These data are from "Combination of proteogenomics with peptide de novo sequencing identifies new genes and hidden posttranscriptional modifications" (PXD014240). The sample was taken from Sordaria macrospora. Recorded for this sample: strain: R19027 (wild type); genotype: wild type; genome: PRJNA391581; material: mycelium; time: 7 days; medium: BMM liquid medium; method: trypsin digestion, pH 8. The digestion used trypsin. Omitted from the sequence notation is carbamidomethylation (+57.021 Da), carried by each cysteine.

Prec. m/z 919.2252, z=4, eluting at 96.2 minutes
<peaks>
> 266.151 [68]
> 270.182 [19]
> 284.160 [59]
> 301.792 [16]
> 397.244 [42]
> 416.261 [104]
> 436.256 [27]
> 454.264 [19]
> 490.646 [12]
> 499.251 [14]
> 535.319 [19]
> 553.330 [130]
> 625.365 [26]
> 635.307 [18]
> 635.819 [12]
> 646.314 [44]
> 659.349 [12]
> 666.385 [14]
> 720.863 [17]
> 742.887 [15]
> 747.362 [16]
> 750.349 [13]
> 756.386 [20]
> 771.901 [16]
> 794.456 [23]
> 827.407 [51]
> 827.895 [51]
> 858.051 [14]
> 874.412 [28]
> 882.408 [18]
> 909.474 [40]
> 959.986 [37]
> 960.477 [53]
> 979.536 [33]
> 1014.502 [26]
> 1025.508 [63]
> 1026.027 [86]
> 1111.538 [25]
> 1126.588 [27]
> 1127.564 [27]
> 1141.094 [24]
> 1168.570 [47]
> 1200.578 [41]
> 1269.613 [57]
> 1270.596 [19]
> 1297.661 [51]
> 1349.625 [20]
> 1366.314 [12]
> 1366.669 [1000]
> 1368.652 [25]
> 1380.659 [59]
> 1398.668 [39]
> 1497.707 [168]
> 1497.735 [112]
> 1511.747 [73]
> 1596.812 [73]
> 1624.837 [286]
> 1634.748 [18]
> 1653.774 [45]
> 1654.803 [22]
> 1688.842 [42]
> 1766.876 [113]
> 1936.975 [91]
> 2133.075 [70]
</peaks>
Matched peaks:
266.151	PSV-H2O internal
270.182	VLG internal
284.160	PSV internal
397.244	LPSV internal
416.261	y4
454.264	PSVLG internal
499.251	b5
553.330	y5
635.307	y12(2+)
646.314	b6
756.386	b13(2+)
794.456	y7
827.407	y16(2+)
909.474	y8
1014.502	b9
1025.508	y20(2+)
1111.538	y10
1168.570	y11
1200.578	b10
1269.613	y12
1349.625	y13-NH3
1366.669	y13
1380.659	b12-H2O
1398.668	b12
1497.707	y14
1511.747	b13
1624.837	b14
1653.774	y16
1766.876	y17
Call: IAQADFPDRWPTLLPSVLGVMPTGSDDQLHGALR
Certainty: 0.99
Calculated monoisotopic mass: 3672.8723 Da
Mass error: -0.2 ppm
Intensity explained: 70%
Backbone bonds with an ion: 18 of 33
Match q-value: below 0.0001
Precursor neutral mass: 3672.872 Da